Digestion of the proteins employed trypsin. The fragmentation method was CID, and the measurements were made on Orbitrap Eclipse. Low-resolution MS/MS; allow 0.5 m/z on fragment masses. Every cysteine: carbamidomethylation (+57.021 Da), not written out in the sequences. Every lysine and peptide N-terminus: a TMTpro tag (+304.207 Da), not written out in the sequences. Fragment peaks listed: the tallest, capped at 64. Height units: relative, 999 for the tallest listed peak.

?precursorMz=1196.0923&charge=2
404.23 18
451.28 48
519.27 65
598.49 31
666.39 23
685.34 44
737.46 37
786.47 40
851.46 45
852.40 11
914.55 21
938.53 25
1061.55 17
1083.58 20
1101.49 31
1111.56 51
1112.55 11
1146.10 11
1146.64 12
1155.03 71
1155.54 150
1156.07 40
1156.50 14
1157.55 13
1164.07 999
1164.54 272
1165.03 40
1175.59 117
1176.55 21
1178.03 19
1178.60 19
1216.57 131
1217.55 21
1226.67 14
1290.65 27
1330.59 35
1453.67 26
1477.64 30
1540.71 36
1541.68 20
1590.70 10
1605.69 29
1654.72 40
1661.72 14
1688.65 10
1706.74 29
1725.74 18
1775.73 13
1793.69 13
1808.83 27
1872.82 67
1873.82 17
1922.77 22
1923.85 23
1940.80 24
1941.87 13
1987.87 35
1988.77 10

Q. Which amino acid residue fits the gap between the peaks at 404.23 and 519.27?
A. The residue mass of aspartate (D) is 115.03, which matches the gap of 115.04.

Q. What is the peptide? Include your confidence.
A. VDFANSYDNM[Oxidation]QTSFK
Certainty: 0.99
Next best: none

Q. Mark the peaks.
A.
1216.57	b8
1175.59	y7
1872.82	y13
519.27	b2
451.28	y1
851.46	b5
685.34	y3
786.47	y4
1654.72	y11
737.46	b4
1540.71	y10
1330.59	b9
1987.87	y14
598.49	y2
1101.49	b7
1477.64	b10
1605.69	b11
1706.74	b12
1290.65	y8
1453.67	y9
938.53	b6
1940.80	b14
666.39	b3
1922.77	b14-H2O
1176.55	y7 isotope
1217.55	b8 isotope
914.55	y5
1083.58	b7-H2O
1541.68	y10 isotope
404.23	b1
1061.55	y6
1873.82	y13 isotope
1941.87	b14 isotope
1775.73	b13-H2O
852.40	b5 isotope
1988.77	y14 isotope

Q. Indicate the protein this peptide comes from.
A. Maltose/maltodextrin ABC transporter, substrate binding periplasmic protein MalE (KY5_2223, A0A291Q685), residues 251 to 265.

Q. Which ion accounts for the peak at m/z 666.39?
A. It is b3 at m/z 666.39: the first 3 residues (VDF), charge 1+.